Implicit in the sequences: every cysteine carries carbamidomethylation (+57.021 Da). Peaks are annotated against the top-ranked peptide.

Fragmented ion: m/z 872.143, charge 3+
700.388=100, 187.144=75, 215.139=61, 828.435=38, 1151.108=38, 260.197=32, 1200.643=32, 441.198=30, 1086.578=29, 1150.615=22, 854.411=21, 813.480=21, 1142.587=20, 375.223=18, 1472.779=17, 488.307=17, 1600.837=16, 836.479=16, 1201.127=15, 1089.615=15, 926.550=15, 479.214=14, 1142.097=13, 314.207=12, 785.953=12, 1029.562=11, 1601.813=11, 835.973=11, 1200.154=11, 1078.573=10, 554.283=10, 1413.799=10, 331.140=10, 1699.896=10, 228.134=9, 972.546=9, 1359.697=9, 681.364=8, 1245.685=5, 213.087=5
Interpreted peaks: y2 +LK (260.197), y3 +D (375.223), y4 +I (488.307), y6 +PD (700.388), y7 +I (813.480), y8 +L (926.550), y9 +Y (1089.615), y12 +PNI (1413.799), y14^2 +TR (835.973), y16^2 +CL (972.546), y17^2 +N (1029.562), y18^2 +N (1086.578), y19^2 +Q (1150.615), y20^2 +V (1200.154), b2 +TL (215.139), b3 +V (314.207), y19-NH3^2 (1142.097), a2 (187.144), internal PD (213.087), internal VQ (228.134), internal PDID (441.198), internal PDIDL (554.283), y14^2 M+1 (836.479), y19^2 M+1 (1151.108)
ID: TLVQNNCLTRPNIYLIPDIDLK isolated at M+1
P(correct): 0.85
Alternative assignments: nothing close
From protein: SWI/SNF complex subunit SMARCC1 (SMARCC1, Q92922)
Location: 158-179
Neutral mass: 2613.407 Da (M+1 peak)

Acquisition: The sample was prepared from Homo sapiens. Sample details: strain: U2OS; extract: His10-SUMO-2 conjugate purification (denaturing). enzyme=trypsin. Fragmented by HCD.